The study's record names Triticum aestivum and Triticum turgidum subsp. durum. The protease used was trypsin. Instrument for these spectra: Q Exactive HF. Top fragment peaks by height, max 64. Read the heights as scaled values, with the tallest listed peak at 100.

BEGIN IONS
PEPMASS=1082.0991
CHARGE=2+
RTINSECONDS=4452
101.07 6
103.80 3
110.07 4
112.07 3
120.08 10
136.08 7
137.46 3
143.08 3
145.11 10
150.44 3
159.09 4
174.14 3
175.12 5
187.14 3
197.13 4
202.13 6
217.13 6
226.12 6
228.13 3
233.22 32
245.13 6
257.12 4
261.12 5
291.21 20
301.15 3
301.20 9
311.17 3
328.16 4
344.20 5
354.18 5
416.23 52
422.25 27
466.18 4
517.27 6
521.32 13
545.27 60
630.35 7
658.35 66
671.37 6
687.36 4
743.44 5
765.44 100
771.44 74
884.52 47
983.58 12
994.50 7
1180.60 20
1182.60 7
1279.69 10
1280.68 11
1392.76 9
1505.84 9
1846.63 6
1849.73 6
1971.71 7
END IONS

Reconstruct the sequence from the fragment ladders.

The 2+ precursor at m/z 1082.0991 corresponds to a neutral mass of 2162.184 Da.

The y ions, taken from the C-terminus, build up from water plus a proton (19.018):
y1 291.21: +272.19 = K(+144.10)
y2 422.25: +131.04 = M
y3 521.32: +99.07 = V
y5 765.44: +244.12 = possibly F + P, or L/I + M (order not shown)
y7 994.50: +229.06 = possibly D + N (order not shown)
y9 1180.60: +186.10 = possibly S + V (order not shown)
y11 1392.76: +212.16 = possibly L/I + V (order not shown)
y12 1505.84: +113.08 = L/I
Mass difference, last y ion to MH+: 657.35 = a gap that this step does not resolve

Start at 1.007 (a proton) and follow the b series from the N-terminus:
b1 202.13: +201.12 = G with the terminal +144.10
b2 301.20: +99.07 = V
b3 416.23: +115.03 = D
b4 545.27: +129.04 = E
b5 658.35: +113.08 = L/I
b6 771.44: +113.09 = L/I
b7 884.52: +113.08 = L/I
b8 983.58: +99.06 = V

From these steps alone: (itraq4)-GVDELLLV{186.10}{229.06}{244.12}VMK(itraq4). L = Leu or Ile.

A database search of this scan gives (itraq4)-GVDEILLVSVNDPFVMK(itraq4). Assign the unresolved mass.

Gap 186.10 -> SV (186.100)
Gap 229.06 -> ND (229.070)
Gap 244.12 -> PF (244.121)
Its calculated mass is 2162.190 Da, and the precursor gives 2162.184.

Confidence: very strong, 99%
Assignments: 120.08 -> imm F, 145.11 -> intact tag, 174.14 -> a1, 202.13 -> b1, 217.13 -> int(PF-CO), 245.13 -> int(PF), 291.21 -> y1, 301.20 -> b2, 344.20 -> int(PFV), 416.23 -> b3, 422.25 -> y2, 517.27 -> a4, 521.32 -> y3, 545.27 -> b4, 630.35 -> a5, 658.35 -> b5, 743.44 -> a6, 765.44 -> y5, 771.44 -> b6, 884.52 -> b7, 983.58 -> b8, 994.50 -> y7, 1180.60 -> y9, 1279.69 -> y10, 1392.76 -> y11, 1505.84 -> y12